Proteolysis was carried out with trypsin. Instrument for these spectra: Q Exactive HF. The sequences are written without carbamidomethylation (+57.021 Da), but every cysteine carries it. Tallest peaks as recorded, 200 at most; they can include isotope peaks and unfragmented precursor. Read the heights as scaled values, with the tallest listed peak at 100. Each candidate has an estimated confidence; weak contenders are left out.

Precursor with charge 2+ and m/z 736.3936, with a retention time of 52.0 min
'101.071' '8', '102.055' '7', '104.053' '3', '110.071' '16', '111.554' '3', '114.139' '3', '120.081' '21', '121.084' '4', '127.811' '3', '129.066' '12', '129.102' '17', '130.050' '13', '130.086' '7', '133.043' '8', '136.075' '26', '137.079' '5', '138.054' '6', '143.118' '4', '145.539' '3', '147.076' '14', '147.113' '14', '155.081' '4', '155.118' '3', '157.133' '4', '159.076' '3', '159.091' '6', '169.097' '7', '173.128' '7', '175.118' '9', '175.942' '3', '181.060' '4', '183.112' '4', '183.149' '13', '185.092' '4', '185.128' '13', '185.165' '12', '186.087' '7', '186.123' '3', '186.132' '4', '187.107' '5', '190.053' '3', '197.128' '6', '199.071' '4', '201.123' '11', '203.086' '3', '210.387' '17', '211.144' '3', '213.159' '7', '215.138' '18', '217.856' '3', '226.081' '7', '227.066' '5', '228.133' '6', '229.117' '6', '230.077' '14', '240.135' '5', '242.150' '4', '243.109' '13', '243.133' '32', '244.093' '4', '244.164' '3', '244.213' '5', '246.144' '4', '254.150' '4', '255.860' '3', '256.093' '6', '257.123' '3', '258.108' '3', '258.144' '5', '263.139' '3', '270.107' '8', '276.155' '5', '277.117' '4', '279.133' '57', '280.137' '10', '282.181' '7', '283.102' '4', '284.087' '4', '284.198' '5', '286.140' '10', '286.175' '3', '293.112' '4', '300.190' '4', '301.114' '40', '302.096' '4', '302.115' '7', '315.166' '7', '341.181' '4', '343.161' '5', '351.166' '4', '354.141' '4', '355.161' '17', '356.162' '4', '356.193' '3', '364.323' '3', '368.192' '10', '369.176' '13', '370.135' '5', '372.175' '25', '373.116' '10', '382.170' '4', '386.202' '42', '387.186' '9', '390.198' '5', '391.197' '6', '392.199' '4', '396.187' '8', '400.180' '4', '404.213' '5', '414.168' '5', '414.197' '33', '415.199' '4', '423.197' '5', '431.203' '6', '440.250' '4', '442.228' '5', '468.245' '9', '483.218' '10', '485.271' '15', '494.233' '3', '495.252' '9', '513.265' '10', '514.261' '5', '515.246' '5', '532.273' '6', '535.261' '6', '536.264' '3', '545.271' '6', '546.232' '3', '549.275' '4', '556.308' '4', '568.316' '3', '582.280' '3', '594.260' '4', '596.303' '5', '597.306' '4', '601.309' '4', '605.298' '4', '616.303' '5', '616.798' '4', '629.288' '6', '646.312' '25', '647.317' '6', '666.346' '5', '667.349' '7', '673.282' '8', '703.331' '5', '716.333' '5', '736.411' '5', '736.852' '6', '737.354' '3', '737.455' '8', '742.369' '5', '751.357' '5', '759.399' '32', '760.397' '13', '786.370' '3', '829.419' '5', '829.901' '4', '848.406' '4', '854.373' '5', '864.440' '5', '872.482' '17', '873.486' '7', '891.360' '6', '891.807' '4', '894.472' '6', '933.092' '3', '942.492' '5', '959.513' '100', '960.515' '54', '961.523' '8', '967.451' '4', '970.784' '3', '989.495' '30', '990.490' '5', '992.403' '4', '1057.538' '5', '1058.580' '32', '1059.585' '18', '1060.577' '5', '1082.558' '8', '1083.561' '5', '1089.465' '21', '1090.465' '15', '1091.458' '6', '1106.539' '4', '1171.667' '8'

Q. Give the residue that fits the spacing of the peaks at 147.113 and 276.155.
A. The spacing comes out at 129.042. That corresponds to glutamate (E), residue mass 129.043.

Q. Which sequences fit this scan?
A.
1. AGGDLVSILNQQEK [99%]

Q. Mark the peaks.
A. 101.07 a2, 102.06 imm(E), 129.07 b2, 129.10 y1-H2O, 130.09 y1-NH3, 147.11 y1, 186.09 b3, 230.08 internal-GGD, 258.14 y2-H2O, 276.16 y2, 282.18 internal-LVS-H2O, 283.10 b4-H2O, 286.14 internal-GDL, 300.19 internal-LVS, 301.11 b4, 302.12 b4 isotope, 343.16 internal-GGDL, 356.19 internal-LNQ, 386.20 y3-H2O, 387.19 y3-NH3, 396.19 b5-H2O, 404.21 y3, 414.20 b5, 415.20 b5 isotope, 485.27 a6, 495.25 b6-H2O, 513.27 b6, 514.26 y4-H2O, 515.25 y4-NH3, 532.27 y4, 629.29 y5-NH3, 646.31 y5, 647.32 y5 isotope, 742.37 y6-NH3, 759.40 y6, 760.40 y6 isotope, 872.48 y7, 873.49 y7 isotope, 942.49 y8-NH3, 959.51 y8, 960.52 y8 isotope, 961.52 y8 2nd isotope, 1058.58 y9, 1059.59 y9 isotope, 1171.67 y10

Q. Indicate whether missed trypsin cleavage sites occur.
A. The peptide contains none.